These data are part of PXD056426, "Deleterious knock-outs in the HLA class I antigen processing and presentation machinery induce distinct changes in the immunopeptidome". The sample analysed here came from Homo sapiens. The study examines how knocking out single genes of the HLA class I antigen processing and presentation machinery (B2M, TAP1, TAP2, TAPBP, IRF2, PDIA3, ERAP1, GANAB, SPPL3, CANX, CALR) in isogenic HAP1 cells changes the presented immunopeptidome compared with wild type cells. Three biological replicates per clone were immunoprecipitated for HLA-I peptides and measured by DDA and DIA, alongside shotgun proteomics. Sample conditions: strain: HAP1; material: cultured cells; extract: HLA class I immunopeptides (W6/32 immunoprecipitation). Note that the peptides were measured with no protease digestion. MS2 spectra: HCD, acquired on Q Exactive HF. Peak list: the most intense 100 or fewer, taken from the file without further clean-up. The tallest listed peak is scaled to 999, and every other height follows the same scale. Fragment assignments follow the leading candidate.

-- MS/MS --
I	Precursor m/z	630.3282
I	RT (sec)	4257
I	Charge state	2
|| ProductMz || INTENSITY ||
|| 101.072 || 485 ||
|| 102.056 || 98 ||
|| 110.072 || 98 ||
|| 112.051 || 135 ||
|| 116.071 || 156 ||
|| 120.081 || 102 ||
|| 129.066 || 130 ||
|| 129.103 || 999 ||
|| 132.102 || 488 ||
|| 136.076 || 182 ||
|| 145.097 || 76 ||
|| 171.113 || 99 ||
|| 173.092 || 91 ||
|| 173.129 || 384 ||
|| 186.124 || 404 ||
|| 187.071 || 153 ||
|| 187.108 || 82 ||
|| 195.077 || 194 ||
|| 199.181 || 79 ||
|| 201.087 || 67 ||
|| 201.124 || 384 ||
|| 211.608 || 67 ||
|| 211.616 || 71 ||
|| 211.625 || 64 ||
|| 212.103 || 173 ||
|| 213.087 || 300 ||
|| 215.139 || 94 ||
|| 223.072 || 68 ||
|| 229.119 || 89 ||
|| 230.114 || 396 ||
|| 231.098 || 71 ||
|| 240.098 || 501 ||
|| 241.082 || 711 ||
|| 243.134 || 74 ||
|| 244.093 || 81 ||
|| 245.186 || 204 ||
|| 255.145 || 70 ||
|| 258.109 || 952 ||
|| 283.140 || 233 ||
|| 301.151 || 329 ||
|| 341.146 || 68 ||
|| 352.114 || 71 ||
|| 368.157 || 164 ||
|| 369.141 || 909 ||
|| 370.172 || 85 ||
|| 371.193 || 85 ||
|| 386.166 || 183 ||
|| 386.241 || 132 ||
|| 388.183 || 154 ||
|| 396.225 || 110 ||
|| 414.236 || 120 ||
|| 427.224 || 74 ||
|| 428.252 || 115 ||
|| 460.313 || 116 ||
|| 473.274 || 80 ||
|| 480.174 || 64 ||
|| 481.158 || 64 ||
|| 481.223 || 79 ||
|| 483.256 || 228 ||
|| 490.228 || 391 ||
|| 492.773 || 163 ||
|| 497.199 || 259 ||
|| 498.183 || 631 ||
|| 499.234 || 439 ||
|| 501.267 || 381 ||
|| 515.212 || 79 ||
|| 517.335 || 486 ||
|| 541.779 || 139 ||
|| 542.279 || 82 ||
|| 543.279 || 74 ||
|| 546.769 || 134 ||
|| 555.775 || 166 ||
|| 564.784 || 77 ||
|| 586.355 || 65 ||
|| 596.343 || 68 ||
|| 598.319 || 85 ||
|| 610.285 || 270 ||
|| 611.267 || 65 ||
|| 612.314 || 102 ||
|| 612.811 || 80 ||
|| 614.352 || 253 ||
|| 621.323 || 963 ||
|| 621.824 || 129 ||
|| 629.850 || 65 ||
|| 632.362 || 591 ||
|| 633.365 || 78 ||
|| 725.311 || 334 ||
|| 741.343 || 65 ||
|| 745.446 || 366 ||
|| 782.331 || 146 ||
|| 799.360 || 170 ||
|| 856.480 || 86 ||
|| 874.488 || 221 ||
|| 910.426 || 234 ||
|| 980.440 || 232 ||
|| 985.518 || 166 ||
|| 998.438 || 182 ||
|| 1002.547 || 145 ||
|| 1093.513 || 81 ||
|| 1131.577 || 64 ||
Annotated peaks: 132.10 = y1 +L, 245.19 = y2 +L, 460.31 = y4 +KS, 517.34 = y5 +G, 632.36 = y6 +D, 745.45 = y7 +I, 874.49 = y8 +E, 1002.55 = y9 +Q, 258.11 = b2 +QE, 386.17 = b3 +Q, 515.21 = b4 +E, 564.78 = b10 2+, 614.35 = y6-H2O, 856.48 = y8-H2O, 985.52 = y9-NH3, 492.77 = y9-H2O 2+, 240.10 = b2-H2O, 241.08 = b2-NH3, 368.16 = b3-H2O, 369.14 = b3-NH3, 497.20 = b4-H2O, 498.18 = b4-NH3, 610.29 = b5-H2O, 611.27 = b5-NH3, 725.31 = b6-H2O, 782.33 = b7-H2O, 910.43 = b8-H2O, 998.44 = b9-NH3, 499.23 = b9-H2O 2+, 555.78 = b10-H2O 2+, 101.07 = a1, 230.11 = a2, 621.32 = precursor-H2O 2+, 173.13 = int SL-CO, 186.12 = int GK, 201.12 = int SL, 215.14 = int EI-CO, 229.12 = int ID, 243.13 = int EI, 301.15 = int DGK, 371.19 = int QEI, 386.24 = int GKSL, 388.18 = int DGKS, 414.24 = int IDGK, 102.06 = imm. E, 621.82 = precursor-H2O 2+ M+1, 633.37 = y6 M+1
ID: QEQEIDGKSLL (high, 99%)
Modified residues: none
Calculated mass: 1258.6405 Da
Explained intensity: 66%
Cleavages seen: 8 of 10
Neutral mass: 1258.642 Da